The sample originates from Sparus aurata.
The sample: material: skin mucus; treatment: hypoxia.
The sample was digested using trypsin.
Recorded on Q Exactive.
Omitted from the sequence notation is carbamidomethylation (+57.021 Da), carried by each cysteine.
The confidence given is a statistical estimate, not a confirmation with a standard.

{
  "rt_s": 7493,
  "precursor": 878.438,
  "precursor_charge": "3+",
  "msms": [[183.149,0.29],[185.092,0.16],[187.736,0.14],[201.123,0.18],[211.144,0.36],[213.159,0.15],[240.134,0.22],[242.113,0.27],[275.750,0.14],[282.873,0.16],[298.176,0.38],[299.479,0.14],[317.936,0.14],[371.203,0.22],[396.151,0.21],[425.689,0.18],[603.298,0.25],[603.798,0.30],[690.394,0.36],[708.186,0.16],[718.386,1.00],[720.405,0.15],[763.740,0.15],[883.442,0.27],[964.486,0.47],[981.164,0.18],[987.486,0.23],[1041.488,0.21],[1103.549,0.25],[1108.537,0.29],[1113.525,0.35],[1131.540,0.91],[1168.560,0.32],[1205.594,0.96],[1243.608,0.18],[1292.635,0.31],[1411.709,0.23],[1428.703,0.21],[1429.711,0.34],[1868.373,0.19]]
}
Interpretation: RVDFSLPGDGSPLSPGSPSWANYVK
Confidence: fairly high
Alternative assignments: n/a
Theoretical neutral mass: 2632.2922 Da
Bonds covered: 7 of 24
Protein match: Galactokinase (galk1, A0A671VEI1)
Protein's organism: Sparus aurata
Neutral mass: 2632.292 Da
Identified fragments: [(183.15, "internal LP-CO"), (185.09, "internal SP"), (201.12, "internal SL"), (211.14, "internal LP"), (242.11, "internal GSP"), (298.18, "internal SLP"), (371.20, "b3"), (603.30, "y11^2"), (603.80, "y11^2 13C"), (690.39, "a6"), (718.39, "b6"), (964.49, "y8"), (987.49, "b9"), (1103.55, "a11"), (1108.54, "y10"), (1113.53, "b11-H2O"), (1131.54, "b11"), (1205.59, "y11"), (1428.70, "b14"), (1429.71, "b14 13C")]